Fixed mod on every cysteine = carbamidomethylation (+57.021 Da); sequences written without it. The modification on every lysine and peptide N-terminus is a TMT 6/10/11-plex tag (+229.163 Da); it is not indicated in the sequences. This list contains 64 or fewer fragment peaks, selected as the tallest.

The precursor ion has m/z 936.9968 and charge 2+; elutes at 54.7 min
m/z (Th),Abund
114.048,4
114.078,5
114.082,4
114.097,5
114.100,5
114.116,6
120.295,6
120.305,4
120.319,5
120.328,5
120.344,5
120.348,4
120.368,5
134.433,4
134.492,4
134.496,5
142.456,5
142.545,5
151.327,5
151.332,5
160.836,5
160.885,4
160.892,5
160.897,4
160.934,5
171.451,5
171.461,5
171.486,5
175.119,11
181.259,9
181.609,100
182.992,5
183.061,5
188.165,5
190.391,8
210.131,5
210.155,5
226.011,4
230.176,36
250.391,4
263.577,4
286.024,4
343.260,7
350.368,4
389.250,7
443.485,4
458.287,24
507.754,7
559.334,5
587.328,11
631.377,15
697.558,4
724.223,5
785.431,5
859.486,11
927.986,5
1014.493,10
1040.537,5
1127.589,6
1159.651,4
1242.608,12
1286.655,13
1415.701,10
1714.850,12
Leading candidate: LDEPTNDLDIETLR (0.99)
PTMs: only the fixed ones
Calculated monoisotopic mass: 1871.9679 Da
Bond coverage: 9 of 13
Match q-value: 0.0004
Protein match: Energy-dependent translational throttle protein EttA (ettA, P0A9W4)
Taxon: Escherichia coli
Cleavage: one end was not made by the enzyme
Order not fixed by the main ion series: P4-T5, N6-D7, I10-E11, T12-L13
Annotation:
y1+	175.119
y3+	389.250
y5+	631.377
y7+	859.486
y11+	1286.655
y12+	1415.701
b1+	343.260
b2+	458.287
b3+	587.328
b5+	785.431
b7+	1014.493
b8+	1127.589
b9+	1242.608
a3+	559.334
precursor-H2O++	927.986

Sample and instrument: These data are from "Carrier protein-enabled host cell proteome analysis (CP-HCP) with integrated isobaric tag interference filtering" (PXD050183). Material from Escherichia coli was analysed. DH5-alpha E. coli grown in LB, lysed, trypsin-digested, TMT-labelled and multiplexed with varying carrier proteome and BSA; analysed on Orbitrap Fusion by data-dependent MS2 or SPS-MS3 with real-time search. Sample details: strain: DH5-alpha; material: cell lysate digest; medium: LB broth. The protease here was trypsin. Fragmentation: HCD; instrument: Orbitrap Fusion.